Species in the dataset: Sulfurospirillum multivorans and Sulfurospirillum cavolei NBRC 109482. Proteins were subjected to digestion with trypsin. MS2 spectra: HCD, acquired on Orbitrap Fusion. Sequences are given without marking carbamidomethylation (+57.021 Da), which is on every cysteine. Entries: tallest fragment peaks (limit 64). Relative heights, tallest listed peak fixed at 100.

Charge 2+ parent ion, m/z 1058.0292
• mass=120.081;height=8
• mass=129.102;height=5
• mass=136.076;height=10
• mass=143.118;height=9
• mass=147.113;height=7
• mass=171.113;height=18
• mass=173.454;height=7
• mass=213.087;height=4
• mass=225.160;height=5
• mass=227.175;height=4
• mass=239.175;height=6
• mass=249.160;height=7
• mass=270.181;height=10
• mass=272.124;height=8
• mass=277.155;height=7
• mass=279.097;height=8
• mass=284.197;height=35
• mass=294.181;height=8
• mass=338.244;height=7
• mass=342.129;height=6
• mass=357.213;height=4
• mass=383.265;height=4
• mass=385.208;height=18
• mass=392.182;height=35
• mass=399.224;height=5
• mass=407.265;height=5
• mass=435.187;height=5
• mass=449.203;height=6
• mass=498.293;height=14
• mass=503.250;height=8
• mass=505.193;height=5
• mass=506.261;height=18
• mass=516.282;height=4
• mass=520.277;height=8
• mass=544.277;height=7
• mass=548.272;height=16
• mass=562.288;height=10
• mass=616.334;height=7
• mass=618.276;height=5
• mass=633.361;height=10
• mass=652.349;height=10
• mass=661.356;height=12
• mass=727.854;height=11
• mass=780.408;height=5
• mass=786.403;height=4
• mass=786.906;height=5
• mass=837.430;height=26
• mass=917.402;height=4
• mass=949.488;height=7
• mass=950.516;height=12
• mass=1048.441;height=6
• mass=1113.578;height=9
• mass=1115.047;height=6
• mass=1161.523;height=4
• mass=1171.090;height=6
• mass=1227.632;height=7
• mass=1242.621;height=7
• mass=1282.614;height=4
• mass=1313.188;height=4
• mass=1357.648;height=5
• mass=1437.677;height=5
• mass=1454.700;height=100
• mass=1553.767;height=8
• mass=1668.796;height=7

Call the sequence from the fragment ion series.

Precursor (2+) at m/z 1058.0292: neutral mass 2114.044 Da.

The y ions, taken from the C-terminus, build up from water plus a proton (19.018):
y1 147.113: +128.095 = K
y2 294.181: +147.068 = F
y3 407.265: +113.084 = L/I
y5 652.349: +245.084 = possibly M + N (order not shown)
y6 780.408: +128.059 = Q
y7 837.430: +57.022 = G
y8 950.516: +113.086 = L/I
y9 1113.578: +163.062 = Y
y10 1242.621: +129.043 = E
y11 1357.648: +115.027 = D
y12 1454.700: +97.052 = P
y13 1553.767: +99.067 = V
y14 1668.796: +115.029 = D
From the last y ion to the intact peptide (MH+): 446.26 = an unread stretch

b ions read from the N-terminal end; the starting point is a proton (1.007):
b2 171.113: +170.106 = possibly A + V, or G + L/I (order not shown)
b3 284.197: +113.084 = L/I
b5 562.288: +278.091 = possibly D + Y, or F + M, or M + M(+15.99) (order not shown)
b6 661.356: +99.068 = V

The complement of y 1668.796 lies 163.07 from b 284.197: Y

Sequence with mass gaps: <gap 170.106>LYDVPDEYLGQ<gap 245.084>LFK. Each L may be isoleucine.

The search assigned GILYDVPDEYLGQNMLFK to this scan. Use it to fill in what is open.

170.106 Da is GI, whose residues add up to 170.106.
245.084 Da is NM, whose residues add up to 245.083.
The peptide's calculated mass is 2114.039 Da.

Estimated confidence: 99%
Annotation: 147.11: y1; 294.18: y2; 407.27: y3; 652.35: y5; 780.41: y6; 837.43: y7; 950.52: y8; 1113.58: y9; 1242.62: y10; 1357.65: y11; 1454.70: y12; 727.85: y12^2+; 1553.77: y13; 1668.80: y14; 171.11: b2; 284.20: b3; 562.29: b5; 661.36: b6; 129.10: y1-H2O; 277.16: y2-NH3; 1437.68: y12-NH3; 544.28: b5-H2O; 143.12: a2; 633.36: a6; 213.09: internal PD; 227.18: internal IL; 279.10: internal YD; 342.13: internal PDE; 392.18: internal LYD; 505.19: internal PDEY; 618.28: internal PDEYL; 120.08: F immonium; 136.08: Y immonium